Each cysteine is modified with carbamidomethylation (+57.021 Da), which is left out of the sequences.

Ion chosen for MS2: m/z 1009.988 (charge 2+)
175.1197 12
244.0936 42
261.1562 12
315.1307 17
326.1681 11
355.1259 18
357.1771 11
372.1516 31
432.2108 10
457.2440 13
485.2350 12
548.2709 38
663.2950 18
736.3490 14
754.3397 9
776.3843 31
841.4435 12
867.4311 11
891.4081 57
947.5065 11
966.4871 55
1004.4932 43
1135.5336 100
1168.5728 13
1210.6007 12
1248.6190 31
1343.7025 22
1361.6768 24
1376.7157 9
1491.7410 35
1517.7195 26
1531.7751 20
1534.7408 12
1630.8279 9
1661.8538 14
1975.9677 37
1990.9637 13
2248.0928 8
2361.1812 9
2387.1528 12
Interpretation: DQAGIDK[Carbamyl]IMIDLDGTENK
Posterior probability: 90%
Elemental formula: C83H139N23O33S | Share of listed intensity explained: 59% | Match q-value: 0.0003 | Precursor neutral mass: 2017.961 Da | Order taken from the database: D1-Q2, D6-K7, G14-E16, N17-K18
What each peak is:
* 244.0936 = b2
* 261.1562 = y2
* 315.1307 = b3
* 355.1259 = b4-17
* 357.1771 = int. AGID
* 372.1516 = b4
* 457.2440 = a5
* 485.2350 = b5
* 548.2709 = y5
* 663.2950 = y6
* 754.3397 = b7-17
* 776.3843 = y7
* 867.4311 = b8-17
* 891.4081 = y8
* 1004.4932 = y9
* 1135.5336 = y10
* 1248.6190 = y11
* 1517.7195 = y13-17
* 1534.7408 = y13

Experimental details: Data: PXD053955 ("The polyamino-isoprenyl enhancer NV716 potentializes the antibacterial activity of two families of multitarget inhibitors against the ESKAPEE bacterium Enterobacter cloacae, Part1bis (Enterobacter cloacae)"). The specimen is from Enterobacter cloacae. Sample details: strain: ATCC 23355; material: cell lysate; extract: streptavidin enrichment of click-labelled proteins. Protein cleavage by trypsin. Analysis was carried out on Q Exactive Plus. The software merged each recognised isotope cluster into one peak at charge 1.